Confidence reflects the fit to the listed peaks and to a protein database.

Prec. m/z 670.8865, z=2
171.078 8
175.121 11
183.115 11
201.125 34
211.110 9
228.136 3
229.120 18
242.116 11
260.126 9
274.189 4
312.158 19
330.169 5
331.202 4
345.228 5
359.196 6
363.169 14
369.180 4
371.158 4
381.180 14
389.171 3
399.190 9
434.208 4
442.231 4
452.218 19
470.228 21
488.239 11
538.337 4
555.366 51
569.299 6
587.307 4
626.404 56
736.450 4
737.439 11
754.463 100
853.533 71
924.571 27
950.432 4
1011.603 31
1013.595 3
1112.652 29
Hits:
* EVTSAVQAPLAVR	0.99
Modifications: none
Formula: C58H101N17O19
Mass error: +9.3 ppm
Explained intensity: 85%
Backbone bonds with an ion: 10 of 12
Protein: Doublecortin domain-containing protein 2B (DCDC2B, A2VCK2)
Residues: 42-54
Species: Homo sapiens
Observed mass: 1339.758 Da
Assignments:
y1	175.121
a2	201.125
b2-H2O	211.110
int VQ	228.136
b2	229.120
int TSA-H2O	242.116
int TSA	260.126
y2	274.189
b3-H2O	312.158
b3	330.169
y3	345.228
int VTSA	359.196
b4-H2O	399.190
b5-H2O	470.228
b5	488.239
y5-NH3	538.337
y5	555.366
b6-H2O	569.299
b6	587.307
y6	626.404
y7-NH3	737.439
y7	754.463
y8	853.533
y9	924.571
y10	1011.603
y11	1112.652

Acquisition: The analysed material came from Homo sapiens. Frag. method: HCD.